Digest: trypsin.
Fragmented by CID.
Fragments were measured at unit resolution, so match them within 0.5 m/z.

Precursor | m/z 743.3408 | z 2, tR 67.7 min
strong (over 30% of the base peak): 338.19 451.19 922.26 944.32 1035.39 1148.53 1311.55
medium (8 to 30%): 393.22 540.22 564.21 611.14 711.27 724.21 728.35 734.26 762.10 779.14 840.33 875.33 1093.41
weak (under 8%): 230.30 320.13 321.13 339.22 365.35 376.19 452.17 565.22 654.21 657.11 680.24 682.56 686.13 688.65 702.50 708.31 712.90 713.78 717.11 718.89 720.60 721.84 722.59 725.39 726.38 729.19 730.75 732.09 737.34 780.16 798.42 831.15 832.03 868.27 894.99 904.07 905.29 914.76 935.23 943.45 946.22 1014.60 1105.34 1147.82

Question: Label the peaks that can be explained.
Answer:
320.13  y2-H2O
338.19  y2
393.22  b1
451.19  y3
452.17  y3 iso1
540.22  b2
564.21  y4
565.22  y4 iso1
611.14  b3
724.21  y5
725.39  y5 iso1
762.10  b4
875.33  y6
905.29  b5-NH3
922.26  b5
1035.39  b6
1093.41  y8
1148.53  b7
1311.55  b8

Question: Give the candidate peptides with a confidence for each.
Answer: (tmt)-YM(ox)AC(triox)C(cam)LLYR
Probability: 90%

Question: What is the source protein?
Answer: Tubulin alpha chain-like 3 (Tubal3, Q3UX10), residues 319 to 327 (not unique: other genes encoding it, 4).

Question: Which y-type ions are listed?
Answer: y2, y3, y4, y5, y6 and y8.

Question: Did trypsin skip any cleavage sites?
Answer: No missed sites.

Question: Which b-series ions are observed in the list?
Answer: b1, b2, b3, b4, b5, b6, b7 and b8.